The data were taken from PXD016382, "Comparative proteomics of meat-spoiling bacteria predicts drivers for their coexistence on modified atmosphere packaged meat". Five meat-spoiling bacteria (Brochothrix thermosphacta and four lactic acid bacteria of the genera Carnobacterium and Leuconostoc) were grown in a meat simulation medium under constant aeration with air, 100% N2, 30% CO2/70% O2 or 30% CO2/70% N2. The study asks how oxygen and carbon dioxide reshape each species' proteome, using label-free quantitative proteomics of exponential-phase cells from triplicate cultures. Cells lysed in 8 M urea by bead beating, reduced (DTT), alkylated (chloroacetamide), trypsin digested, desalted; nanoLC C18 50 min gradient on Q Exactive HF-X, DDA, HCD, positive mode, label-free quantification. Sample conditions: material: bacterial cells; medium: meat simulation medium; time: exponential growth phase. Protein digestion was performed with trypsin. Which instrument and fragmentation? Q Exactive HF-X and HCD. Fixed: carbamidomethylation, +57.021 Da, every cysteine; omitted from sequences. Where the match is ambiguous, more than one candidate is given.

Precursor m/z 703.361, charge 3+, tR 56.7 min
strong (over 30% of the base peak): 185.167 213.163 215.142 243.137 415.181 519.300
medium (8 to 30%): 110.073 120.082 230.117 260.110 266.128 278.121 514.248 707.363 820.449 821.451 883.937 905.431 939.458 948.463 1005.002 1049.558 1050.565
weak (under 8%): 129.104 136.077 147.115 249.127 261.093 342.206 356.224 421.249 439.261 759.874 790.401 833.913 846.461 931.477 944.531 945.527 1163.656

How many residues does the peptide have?
Residues: 17.

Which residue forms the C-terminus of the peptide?
Methionine, symbol M.

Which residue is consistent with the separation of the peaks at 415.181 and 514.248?
Delta = 99.067; match: valine (V) (residue mass 99.068).

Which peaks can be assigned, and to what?
y2 +QM = 278.121; y3 +H = 415.181; y4 +V = 514.248; y6 +YI = 790.401; y7 +D = 905.431; y12²⁺ = 759.874; y14²⁺ +TF = 883.937; y15²⁺ +E = 948.463; y16²⁺ +L = 1005.002; b2 +VL = 213.163; b3 +E = 342.206; y2-H2O = 260.110; y2-NH3 = 261.093; y15-H2O²⁺ = 939.458; a2 = 185.167; internal LE-CO = 215.142; internal LE = 243.137; internal TF = 249.127; internal HQ = 266.128; Imm-H = 110.073; Imm-F = 120.082; Imm-Y = 136.077

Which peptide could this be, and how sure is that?
1. VLETFDQEKIDYIVHQM	99%

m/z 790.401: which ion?
The identity of the m/z 790.401 peak is y6: the last 6 residues (YIVHQM), charge 1+.

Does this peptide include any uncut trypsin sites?
Missed sites: 1, after K9.